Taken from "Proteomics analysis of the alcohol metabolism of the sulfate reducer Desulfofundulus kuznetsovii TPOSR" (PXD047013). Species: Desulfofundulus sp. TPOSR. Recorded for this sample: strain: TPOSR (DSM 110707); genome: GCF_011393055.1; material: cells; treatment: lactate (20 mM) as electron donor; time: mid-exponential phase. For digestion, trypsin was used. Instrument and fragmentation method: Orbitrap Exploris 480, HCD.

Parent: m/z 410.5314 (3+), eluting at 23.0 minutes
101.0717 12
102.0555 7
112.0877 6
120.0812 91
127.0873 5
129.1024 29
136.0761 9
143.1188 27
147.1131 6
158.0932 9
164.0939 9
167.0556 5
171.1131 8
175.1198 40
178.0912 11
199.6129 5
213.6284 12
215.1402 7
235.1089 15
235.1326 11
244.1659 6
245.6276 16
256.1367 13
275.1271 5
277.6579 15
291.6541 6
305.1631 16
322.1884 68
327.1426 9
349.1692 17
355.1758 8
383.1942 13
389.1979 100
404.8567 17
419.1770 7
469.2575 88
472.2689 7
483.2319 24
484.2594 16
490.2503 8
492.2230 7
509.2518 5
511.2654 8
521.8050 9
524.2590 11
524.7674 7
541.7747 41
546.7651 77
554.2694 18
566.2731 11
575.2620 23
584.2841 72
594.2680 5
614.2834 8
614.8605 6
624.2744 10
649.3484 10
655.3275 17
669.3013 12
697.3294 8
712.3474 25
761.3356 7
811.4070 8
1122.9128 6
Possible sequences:
- M[Oxidation]DRVGADFFR - high
Modified residues: oxidation on M1 | Molecular formula: C53H80N16O16S | Bond coverage: 9 of 9 | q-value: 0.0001 | Observed mass: 1228.572 Da | Stretches of unproven order: none
Peak assignments: 175.1198 [y1]; 322.1884 [y2]; 469.2575 [y3]; 235.1326 [y3++]; 584.2841 [y4]; 655.3275 [y5]; 712.3474 [y6]; 811.4070 [y7]; 484.2594 [y8++]; 541.7747 [y9++]; 419.1770 [b3]; 575.2620 [b5]; 761.3356 [b7]; 158.0932 [y1-NH3]; 305.1631 [y2-NH3]; 566.2731 [y4-H2O]; 355.1758 [b3-CH4SO]; 511.2654 [b5-CH4SO]; 697.3294 [b7-CH4SO]; 389.1979 [parent-CH4SO+++]; 404.8567 [parent-NH3+++]; 112.0877 [imm R-NH3]; 120.0812 [imm F]